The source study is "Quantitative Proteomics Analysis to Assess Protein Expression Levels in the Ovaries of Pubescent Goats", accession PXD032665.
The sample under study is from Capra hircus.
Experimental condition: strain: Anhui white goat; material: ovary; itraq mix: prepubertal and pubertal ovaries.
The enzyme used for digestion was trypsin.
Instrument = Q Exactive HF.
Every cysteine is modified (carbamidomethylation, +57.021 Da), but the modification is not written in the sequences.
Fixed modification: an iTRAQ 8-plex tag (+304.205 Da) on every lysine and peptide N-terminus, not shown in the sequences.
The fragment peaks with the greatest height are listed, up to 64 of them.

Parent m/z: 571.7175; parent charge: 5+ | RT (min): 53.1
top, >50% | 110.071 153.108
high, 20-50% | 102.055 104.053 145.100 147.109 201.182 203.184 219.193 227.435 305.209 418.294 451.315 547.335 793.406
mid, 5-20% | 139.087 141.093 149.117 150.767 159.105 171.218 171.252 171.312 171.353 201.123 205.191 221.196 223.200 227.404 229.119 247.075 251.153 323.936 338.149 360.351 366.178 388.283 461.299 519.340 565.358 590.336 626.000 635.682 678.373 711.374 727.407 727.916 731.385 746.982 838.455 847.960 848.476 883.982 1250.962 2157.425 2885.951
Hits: {"LEMDLKDLEAHIDSANK": "99%"}
Chemical formula: C103[13C]21H208N31[15N]3O39S
Theoretical neutral mass: 2853.5674 Da
Precursor error: -5.7 ppm
Share of listed intensity explained: 42%
Bonds covered: 11 of 16
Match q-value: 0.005
Residues whose order the peaks leave open: L5-D7, L8-E9, H11-I12, S14-A15
Peak labels:
451.315 y1
565.358 y2
838.455 y5
418.294 b1
547.335 b2
678.373 b3
793.406 b4
727.407 b7(2+)
848.476 b9(2+)
883.982 b10(2+)
711.374 b13(3+)
519.340 a2
102.055 E immonium
104.053 M immonium
110.071 H immonium
305.209 whole tag